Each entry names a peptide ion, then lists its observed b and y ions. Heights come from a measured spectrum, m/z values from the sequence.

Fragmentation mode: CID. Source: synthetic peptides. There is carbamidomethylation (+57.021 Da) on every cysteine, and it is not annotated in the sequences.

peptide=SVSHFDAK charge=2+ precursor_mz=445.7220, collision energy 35
147.113 / 3 y1
187.108 / 6 b2
206.103 / 1 b4++
218.150 / 50 y2
274.140 / 2 b3
279.637 / 1 b5++
309.156 / 2 y5++
333.177 / 2 y3
337.151 / 1 b6++
352.672 / 32 y6++
372.669 / 1 b7++
402.206 / 3 y7++
411.199 / 3 b4
480.245 / 6 y4
558.267 / 3 b5
617.304 / 7 y5
673.294 / 100 b6
704.336 / 43 y6
744.331 / 6 b7
803.405 / 1 y7

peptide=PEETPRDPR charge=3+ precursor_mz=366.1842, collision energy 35
136.589 / 1 y2++
175.119 / 1 y1
194.103 / 1 y3++
227.103 / 2 b2
272.154 / 44 y4++
272.172 / 44 y2
355.677 / 1 b6++
356.145 / 1 b3
371.204 / 1 y6++
387.199 / 1 y3
413.190 / 100 b7++
435.725 / 1 y7++
457.193 / 1 b4
500.246 / 1 y8++
543.300 / 1 y4
554.246 / 1 b5
710.347 / 1 b6

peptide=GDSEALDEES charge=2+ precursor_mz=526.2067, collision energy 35
173.056 / 4 b2
235.092 / 3 y2
260.088 / 4 b3
364.135 / 17 y3
389.130 / 12 b4
460.167 / 23 b5
479.162 / 100 y4
573.251 / 92 b6
592.246 / 29 y5
663.283 / 52 y6
688.278 / 23 b7
792.326 / 8 y7
817.321 / 5 b8
879.358 / 16 y8
946.364 / 2 b9

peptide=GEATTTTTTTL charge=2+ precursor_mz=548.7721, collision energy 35
187.071 / 11 b2
233.150 / 25 y2
258.108 / 10 b3
334.197 / 17 y3
359.156 / 35 b4
435.245 / 75 y4
460.204 / 50 b5
536.293 / 100 y5
561.251 / 43 b6
637.340 / 67 y6
662.299 / 47 b7
738.388 / 52 y7
763.347 / 25 b8
839.436 / 10 y8
864.395 / 15 b9
910.473 / 6 y9
965.442 / 22 b10

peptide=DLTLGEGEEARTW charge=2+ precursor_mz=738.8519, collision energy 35
205.097 / 1 y1
229.118 / 3 b2
306.145 / 30 y2
330.166 / 15 b3
396.188 / 1 y6++
424.698 / 1 y7++
443.250 / 6 b4
462.246 / 43 y3
489.220 / 1 y8++
500.271 / 7 b5
533.283 / 30 y4
624.796 / 35 y11++
629.314 / 20 b6
636.807 / 16 b12++
662.326 / 31 y5
681.338 / 7 y12++
686.336 / 7 b7
791.368 / 15 y6
815.378 / 14 b8
848.390 / 70 y7
944.421 / 18 b9
977.432 / 23 y8
1015.458 / 27 b10
1034.454 / 100 y9
1147.538 / 22 y10
1171.559 / 71 b11
1248.585 / 7 y11
1272.607 / 30 b12
1361.670 / 1 y12

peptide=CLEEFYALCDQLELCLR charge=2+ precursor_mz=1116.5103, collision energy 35
403.165 / 6 b3
448.234 / 28 y3
532.207 / 8 b4
561.318 / 37 y4
660.326 / 1 y10++
679.276 / 7 b5
690.360 / 43 y5
777.376 / 1 y12++
803.444 / 21 y6
842.339 / 20 b6
850.910 / 2 y13++
913.376 / 29 b7
915.432 / 3 y14++
931.503 / 13 y7
979.953 / 7 y15++
1026.460 / 36 b8
1036.495 / 3 y16++
1046.530 / 37 y8
1186.491 / 15 b9
1206.561 / 100 y9
1301.518 / 8 b10
1319.645 / 63 y10
1390.682 / 67 y11
1429.576 / 10 b11
1542.660 / 21 b12
1553.745 / 35 y12
1671.703 / 20 b13
1700.813 / 11 y13
1784.787 / 20 b14
1829.856 / 4 y14
1944.818 / 5 b15
1958.899 / 1 y15

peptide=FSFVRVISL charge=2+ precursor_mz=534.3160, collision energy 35
219.134 / 49 y2
235.108 / 11 b2
294.197 / 1 y5++
319.176 / 1 b5++
332.218 / 4 y3
368.711 / 2 b6++
382.176 / 3 b3
417.266 / 10 y7++
425.253 / 10 b7++
431.286 / 2 y4
468.769 / 17 b8++
481.245 / 5 b4
587.388 / 15 y5
637.346 / 7 b5
686.456 / 14 y6
736.414 / 13 b6
833.524 / 30 y7
849.498 / 100 b7
920.556 / 4 y8
936.530 / 11 b8